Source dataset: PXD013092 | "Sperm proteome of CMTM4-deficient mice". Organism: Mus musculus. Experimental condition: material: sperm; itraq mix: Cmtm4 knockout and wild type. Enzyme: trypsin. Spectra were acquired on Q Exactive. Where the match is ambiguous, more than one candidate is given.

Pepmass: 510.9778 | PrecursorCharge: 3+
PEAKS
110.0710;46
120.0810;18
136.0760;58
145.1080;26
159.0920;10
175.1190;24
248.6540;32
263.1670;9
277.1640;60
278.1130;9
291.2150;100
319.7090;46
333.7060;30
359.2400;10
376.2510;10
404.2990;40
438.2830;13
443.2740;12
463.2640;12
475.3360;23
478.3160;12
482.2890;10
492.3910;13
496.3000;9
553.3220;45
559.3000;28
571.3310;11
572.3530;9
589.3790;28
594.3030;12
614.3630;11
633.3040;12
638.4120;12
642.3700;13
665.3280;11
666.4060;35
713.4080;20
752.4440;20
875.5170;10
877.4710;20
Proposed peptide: [iTRAQ4plex]-TIHGLIYNALK[iTRAQ4plex]
ID confidence: high, 99%
Next best: n/a
Modified residues: an iTRAQ 4-plex tag on the N-terminus and an iTRAQ 4-plex tag on K11 | Precursor mass error: -3.8 ppm | Share of listed intensity explained: 64% | Neutral mass: 1529.912 Da | Order taken from the database: T1-I2
Assignments: 291.2150 (y1), 277.1640 (b4^2), 136.0760 (immonium Y), 110.0710 (immonium H), 553.3220 (b4), 404.2990 (y2), 666.4060 (b5), 248.6540 (b3^2), 333.7060 (b5^2), 589.3790 (y4), 145.1080 (intact tag), 475.3360 (y3), 752.4440 (y5), 638.4120 (a5), 359.2400 (b2), 278.1130 (internal YN), 572.3530 (y4-NH3), 496.3000 (b3)